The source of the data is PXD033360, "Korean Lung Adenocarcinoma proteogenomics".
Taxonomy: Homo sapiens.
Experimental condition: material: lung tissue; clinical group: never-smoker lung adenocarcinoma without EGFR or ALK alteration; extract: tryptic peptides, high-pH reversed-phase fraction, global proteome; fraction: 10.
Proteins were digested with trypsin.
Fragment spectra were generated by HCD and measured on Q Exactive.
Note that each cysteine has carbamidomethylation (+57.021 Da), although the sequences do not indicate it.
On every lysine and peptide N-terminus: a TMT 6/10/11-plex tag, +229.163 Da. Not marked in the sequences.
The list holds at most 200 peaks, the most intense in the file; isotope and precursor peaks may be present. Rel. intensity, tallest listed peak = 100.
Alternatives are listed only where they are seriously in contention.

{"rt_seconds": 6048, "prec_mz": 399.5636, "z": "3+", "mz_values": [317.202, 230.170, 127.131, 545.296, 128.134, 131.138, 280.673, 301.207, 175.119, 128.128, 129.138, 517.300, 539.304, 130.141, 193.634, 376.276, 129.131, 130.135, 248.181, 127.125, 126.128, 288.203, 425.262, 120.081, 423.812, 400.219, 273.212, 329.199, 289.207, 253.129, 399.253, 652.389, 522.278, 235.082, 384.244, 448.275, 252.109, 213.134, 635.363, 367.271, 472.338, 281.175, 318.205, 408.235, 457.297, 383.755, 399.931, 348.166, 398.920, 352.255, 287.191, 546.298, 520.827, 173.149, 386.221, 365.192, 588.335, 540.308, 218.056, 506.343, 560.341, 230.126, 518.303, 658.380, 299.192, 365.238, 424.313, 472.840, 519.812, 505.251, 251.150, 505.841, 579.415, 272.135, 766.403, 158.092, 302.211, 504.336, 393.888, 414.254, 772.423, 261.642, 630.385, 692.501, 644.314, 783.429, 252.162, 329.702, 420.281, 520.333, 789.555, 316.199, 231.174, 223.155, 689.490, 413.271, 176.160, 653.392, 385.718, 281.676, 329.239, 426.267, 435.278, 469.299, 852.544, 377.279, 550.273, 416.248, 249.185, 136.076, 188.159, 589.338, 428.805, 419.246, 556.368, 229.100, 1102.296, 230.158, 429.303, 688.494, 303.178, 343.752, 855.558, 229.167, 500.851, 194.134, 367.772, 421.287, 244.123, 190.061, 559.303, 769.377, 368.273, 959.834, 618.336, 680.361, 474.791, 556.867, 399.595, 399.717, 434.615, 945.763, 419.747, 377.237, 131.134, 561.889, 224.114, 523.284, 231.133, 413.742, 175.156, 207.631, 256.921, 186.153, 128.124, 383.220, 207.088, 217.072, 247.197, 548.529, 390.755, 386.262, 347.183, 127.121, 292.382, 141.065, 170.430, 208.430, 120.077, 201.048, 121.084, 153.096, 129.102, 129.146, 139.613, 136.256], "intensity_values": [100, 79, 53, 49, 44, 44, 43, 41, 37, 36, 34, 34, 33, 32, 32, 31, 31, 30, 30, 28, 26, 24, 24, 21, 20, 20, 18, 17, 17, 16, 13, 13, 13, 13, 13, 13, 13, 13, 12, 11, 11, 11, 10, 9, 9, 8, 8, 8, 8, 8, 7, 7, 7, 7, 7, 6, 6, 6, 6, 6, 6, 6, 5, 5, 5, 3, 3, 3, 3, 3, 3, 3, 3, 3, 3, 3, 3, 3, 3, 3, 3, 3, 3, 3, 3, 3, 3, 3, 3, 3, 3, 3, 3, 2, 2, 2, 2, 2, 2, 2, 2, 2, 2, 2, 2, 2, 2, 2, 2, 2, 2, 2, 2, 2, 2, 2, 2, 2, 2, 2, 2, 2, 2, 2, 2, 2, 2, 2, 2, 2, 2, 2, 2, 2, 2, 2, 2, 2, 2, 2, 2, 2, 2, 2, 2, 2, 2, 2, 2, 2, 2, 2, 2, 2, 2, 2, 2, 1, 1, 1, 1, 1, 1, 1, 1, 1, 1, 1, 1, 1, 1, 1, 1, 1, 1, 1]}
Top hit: SPMLNHLR 99%
PTMs: only the fixed ones
Formula: C49[13C]4H90N15[15N]O13S
Calculated mass: 1195.6699 Da
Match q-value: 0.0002
Order not shown by the fragments: none
Fragment assignments: reporter ion 126.13, reporter ion 127.12, reporter ion 127.13, reporter ion 127.13, reporter ion 128.12, reporter ion 128.13, reporter ion 128.13, reporter ion 129.13, reporter ion 129.14, reporter ion 129.15, reporter ion 130.14, reporter ion 130.14, reporter ion 131.13, reporter ion 131.14, y1-NH3 158.09, y1 175.12, y3(2+) 213.13, intact tag 230.17, intact tag 13C 231.17, y4-NH3(2+) 261.64, y2 288.20, b1 317.20, b1 13C 318.21, int LNH 365.19, a2 386.26, prec-NH3(3+) 393.89, y3-NH3 408.24, b2 414.25, y3 425.26, y3 13C 426.27, a3 517.30, a3 13C 518.30, y4-NH3 522.28, y4-NH3 13C 523.28, y4 539.30, y4 13C 540.31, b3 545.30, b3 13C 546.30, a4 630.39, y5-NH3 635.36, y5 652.39, y5 13C 653.39, b4 658.38, y6-NH3 766.40, b5 772.42, y6 783.43